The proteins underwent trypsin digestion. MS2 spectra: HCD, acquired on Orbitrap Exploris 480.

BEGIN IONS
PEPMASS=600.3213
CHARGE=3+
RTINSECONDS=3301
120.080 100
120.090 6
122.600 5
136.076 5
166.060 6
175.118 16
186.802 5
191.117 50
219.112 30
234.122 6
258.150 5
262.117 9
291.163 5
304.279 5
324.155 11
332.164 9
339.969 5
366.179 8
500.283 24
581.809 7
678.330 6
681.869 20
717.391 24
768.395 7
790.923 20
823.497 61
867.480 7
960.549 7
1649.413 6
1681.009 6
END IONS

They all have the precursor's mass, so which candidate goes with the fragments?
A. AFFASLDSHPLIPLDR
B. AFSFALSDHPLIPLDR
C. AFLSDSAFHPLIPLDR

Answer: A
Matched b and y ions: 10 for A, 7 for B and 6 for C.

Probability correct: 0.99
Identified fragments: immonium F (120.080), y1 (175.118), a2 (191.117), b2 (219.112), b3 (366.179), y4 (500.283), y10 2+ (581.809), y12 2+ (681.869), y13 2+ (717.391), y14 2+ (790.923), y7 (823.497), y8 (960.549)